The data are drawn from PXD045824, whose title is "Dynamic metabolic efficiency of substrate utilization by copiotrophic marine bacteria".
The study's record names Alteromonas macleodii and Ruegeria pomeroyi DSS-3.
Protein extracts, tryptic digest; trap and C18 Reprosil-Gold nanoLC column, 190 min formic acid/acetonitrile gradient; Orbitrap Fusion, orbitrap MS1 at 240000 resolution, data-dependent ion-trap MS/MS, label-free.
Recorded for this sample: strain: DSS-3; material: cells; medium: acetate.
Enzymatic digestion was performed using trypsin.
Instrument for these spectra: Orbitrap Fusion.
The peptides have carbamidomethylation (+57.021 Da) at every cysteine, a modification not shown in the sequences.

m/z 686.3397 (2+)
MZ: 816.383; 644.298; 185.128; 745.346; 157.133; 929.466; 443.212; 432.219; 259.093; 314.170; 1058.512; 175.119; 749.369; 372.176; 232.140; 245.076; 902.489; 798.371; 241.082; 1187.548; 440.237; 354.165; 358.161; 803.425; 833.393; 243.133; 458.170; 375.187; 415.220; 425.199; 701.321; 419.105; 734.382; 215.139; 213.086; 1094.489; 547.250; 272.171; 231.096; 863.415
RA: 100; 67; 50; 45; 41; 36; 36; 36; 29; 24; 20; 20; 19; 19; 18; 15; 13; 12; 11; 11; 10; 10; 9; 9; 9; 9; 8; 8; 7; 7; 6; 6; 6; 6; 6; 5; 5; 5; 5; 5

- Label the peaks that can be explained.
  y1 +R: 175.119
y2 +G: 232.140
y4 +AE: 432.219
y5 +D: 547.250
y6 +P: 644.298
y7 +T: 745.346
y8 +A: 816.383
y9 +I: 929.466
y10 +E: 1058.512
y11 +E: 1187.548
b2 +AL: 185.128
b3 +E: 314.170
b4 +E: 443.212
y8-H2O: 798.371
b4-H2O: 425.199
a2: 157.133
a4: 415.220
PD internal: 213.086
LE-CO internal: 215.139
EE-CO internal: 231.096
EE-H2O internal: 241.082
LE internal: 243.133
EE internal: 259.093
LEE-H2O internal: 354.165
LEE internal: 372.176

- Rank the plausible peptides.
  ALEEIATPDAEGR
Conf.: 99%